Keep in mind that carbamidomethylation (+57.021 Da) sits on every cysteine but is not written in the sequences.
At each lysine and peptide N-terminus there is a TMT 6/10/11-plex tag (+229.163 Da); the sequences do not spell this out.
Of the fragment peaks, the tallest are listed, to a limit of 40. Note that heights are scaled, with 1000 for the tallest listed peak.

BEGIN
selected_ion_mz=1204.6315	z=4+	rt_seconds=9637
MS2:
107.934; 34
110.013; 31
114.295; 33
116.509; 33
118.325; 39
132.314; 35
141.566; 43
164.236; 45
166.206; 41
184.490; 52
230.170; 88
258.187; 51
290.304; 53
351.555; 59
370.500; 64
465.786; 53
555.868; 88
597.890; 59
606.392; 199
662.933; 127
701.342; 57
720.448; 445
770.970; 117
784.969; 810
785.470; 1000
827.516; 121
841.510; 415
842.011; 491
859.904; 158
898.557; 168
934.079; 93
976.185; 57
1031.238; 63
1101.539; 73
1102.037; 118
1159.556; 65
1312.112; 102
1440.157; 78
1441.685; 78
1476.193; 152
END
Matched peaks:
cleaved tag: 230.170
b6++: 555.868
b7++: 606.392
b8++: 662.933
b9++: 720.448
b10++: 784.969
b10++ isotope: 785.470
b11++: 841.510
b11++ isotope: 842.011
y12++: 859.904
y17++: 1101.539
y17++ isotope: 1102.037
ID: LKPALETLDELLAAGEAGTFDVAVVDADKENCAAYYER
Chance of being right: 60%
Also possible: other [40%]

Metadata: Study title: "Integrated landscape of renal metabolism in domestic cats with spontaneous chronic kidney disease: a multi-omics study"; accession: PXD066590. The sample analysed here came from Felis catus. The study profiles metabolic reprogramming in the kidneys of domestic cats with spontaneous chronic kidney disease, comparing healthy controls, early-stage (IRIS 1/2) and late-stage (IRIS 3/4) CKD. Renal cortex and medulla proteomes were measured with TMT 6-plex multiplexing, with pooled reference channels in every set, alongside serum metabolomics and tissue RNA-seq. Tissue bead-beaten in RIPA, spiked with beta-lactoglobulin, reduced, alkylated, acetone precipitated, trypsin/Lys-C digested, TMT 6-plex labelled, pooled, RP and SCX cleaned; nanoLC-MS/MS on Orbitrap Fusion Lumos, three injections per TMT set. The digesting enzyme was trypsin. Instrument for these spectra: Orbitrap Fusion Lumos.